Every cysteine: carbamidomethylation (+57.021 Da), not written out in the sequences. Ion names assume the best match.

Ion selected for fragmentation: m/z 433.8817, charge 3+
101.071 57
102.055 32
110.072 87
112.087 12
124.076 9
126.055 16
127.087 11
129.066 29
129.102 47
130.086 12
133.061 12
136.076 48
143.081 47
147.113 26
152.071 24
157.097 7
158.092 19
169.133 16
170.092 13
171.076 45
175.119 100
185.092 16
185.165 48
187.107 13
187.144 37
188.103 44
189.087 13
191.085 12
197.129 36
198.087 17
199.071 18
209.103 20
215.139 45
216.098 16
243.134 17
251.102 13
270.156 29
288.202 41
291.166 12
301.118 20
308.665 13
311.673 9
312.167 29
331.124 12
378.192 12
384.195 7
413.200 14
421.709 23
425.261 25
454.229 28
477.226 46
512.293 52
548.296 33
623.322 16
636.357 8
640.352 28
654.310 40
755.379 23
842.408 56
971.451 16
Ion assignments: y1 +R 175.119, y2 +L 288.202, y3 +H 425.261, y4 +S 512.293, y5 +Q 640.352, y6 +D 755.379, y6^2+ 378.192, y7 +S 842.408, y7^2+ 421.709, y8 +E 971.451, b2 +NT 216.098, y1-NH3 158.092, y5-NH3 623.322, y5-H2O^2+ 311.673, y5-NH3^2+ 312.167, y7-NH3^2+ 413.200, y8-H2O^2+ 477.226, b2-H2O 198.087, b2-NH3 199.071, a2 188.103, internal TL-CO 187.144, internal TL-H2O 197.129, internal TL 215.139, internal LE 243.134, internal SDQ 331.124, immonium Q 101.071, immonium E 102.055, immonium H 110.072, immonium R-NH3 112.087
Peptide candidates:
#1 NTLESDQSHLR: very strong
Modifications: none | Error: +1.4 ppm | Explained intensity: 58% | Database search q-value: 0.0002 | Measured neutral mass: 1298.623 Da

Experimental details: Sample organism: Synechococcus elongatus PCC 7942 = FACHB-805. Conditions of this sample: strain: PCC 7942; material: isolated thylakoid membranes; genotype: wild type; medium: BG11; treatment: growth light (40 µmol photons m-2 s-1); time: 14 days. Enzyme: trypsin. Source instrument: Q Exactive.